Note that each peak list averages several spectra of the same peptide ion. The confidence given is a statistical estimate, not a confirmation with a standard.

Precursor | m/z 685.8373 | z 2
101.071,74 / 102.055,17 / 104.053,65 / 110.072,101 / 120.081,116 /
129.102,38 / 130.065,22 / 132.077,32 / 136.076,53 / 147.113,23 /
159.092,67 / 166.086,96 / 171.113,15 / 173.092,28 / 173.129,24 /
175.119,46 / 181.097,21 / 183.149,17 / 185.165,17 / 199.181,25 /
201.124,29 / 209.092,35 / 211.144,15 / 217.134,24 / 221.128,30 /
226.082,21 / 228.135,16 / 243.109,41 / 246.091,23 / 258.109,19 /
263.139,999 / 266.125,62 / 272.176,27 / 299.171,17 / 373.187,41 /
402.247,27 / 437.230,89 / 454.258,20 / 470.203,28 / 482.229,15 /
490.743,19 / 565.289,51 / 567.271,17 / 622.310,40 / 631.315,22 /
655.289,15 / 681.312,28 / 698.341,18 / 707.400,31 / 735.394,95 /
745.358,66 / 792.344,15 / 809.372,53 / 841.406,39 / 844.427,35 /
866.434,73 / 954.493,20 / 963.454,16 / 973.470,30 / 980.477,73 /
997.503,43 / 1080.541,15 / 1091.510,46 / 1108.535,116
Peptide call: WLHQGLMNQPF (high, 99%)
Mods: none
Chemical formula: C64H91N17O15S
Calculated monoisotopic mass: 1369.6601 Da
Share of listed intensity explained: 70%
Bonds covered: 8 of 10
Protein match: Small heat shock protein IbpB (ibpB, P0C058)
Location: 83-93
Protein's organism: Escherichia coli
Order taken from the database: W1-H3
What each peak is:
y2 263.139
b9 1108.535
Imm-F 120.081
Imm-H 110.072
y1 166.086
b6 735.394
b3 437.230
Imm-Q 101.071
b8 980.477
b7 866.434
Imm-W 159.092
Imm-M 104.053
internal-HQ 266.125
b4 565.289
b9-NH3 1091.510
y3-H2O 373.187
internal-NQ 243.109
b5 622.310
a6 707.400
a2 272.176
internal-MN 246.091
b8^2 490.743
internal-QGL 299.171
b8-NH3 963.454
a9 1080.541
internal-GL 171.113
b8-NH3^2 482.229

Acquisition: Organism(s): Escherichia coli. Peptide fragmentation: HCD.